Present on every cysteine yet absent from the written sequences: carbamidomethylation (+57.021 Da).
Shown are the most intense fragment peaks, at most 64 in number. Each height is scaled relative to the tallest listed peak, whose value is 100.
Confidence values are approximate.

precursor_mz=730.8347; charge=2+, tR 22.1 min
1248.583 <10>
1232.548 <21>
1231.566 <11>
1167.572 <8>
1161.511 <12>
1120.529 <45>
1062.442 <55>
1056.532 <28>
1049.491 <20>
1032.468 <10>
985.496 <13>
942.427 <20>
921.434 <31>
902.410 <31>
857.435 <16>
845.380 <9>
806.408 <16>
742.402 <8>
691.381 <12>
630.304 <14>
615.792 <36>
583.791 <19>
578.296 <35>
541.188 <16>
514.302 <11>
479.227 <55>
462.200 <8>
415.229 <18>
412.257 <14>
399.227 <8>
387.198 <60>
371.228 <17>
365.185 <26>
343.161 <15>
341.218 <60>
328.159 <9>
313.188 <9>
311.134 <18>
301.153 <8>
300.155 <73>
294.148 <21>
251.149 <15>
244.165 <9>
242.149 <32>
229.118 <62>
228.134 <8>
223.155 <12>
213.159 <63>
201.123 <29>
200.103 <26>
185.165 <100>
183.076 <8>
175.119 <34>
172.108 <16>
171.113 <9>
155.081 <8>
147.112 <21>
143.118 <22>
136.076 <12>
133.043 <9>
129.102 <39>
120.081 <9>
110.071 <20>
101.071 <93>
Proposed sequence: VEAVCGSQGWPDR
Confidence: firm
Theoretical neutral mass: 1459.6514 Da | Precursor error: +2.3 ppm | Share of listed intensity explained: 33% | Cleavages seen: 7 of 12 | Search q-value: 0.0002 | Order taken from the database: V1-E2, G6-Q8, G9-W10, P11-D12
Labelled peaks:
1248.583 <10> <?>
1232.548 <21> <y11>
1231.566 <11> <?>
1167.572 <8> <?>
1161.511 <12> <y10>
1120.529 <45> <?>
1062.442 <55> <y9>
1056.532 <28> <?>
1049.491 <20> <?>
1032.468 <10> <?>
985.496 <13> <?>
942.427 <20> <?>
921.434 <31> <?>
902.410 <31> <y8>
857.435 <16> <?>
845.380 <9> <?>
806.408 <16> <?>
742.402 <8> <?>
691.381 <12> <?>
630.304 <14> <y5>
615.792 <36> <?>
583.791 <19> <?>
578.296 <35> <?>
541.188 <16> <?>
514.302 <11> <?>
479.227 <55> <?>
462.200 <8> <?>
415.229 <18> <?>
412.257 <14> <?>
399.227 <8> <b4>
387.198 <60> <y3>
371.228 <17> <a4>
365.185 <26> <?>
343.161 <15> <?>
341.218 <60> <?>
328.159 <9> <?>
313.188 <9> <?>
311.134 <18> <?>
301.153 <8> <?>
300.155 <73> <b3>
294.148 <21> <?>
251.149 <15> <?>
244.165 <9> <?>
242.149 <32> <?>
229.118 <62> <b2>
228.134 <8> <?>
223.155 <12> <?>
213.159 <63> <?>
201.123 <29> <a2>
200.103 <26> <?>
185.165 <100> <?>
183.076 <8> <?>
175.119 <34> <y1>
172.108 <16> <?>
171.113 <9> <?>
155.081 <8> <?>
147.112 <21> <?>
143.118 <22> <?>
136.076 <12> <?>
133.043 <9> <imm. C(cam)>
129.102 <39> <?>
120.081 <9> <?>
110.071 <20> <?>
101.071 <93> <imm. Q>

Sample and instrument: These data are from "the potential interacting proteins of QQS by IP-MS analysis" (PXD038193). Taxon: Arabidopsis thaliana. Experimental condition: material: anthers; time: flower stage 12-15; genotype: QQS overexpression (35S:QQS-GFP); extract: anti-GFP immunoprecipitation. The enzyme used for digestion was trypsin. Note that the data were acquired on LTQ with HCD fragmentation.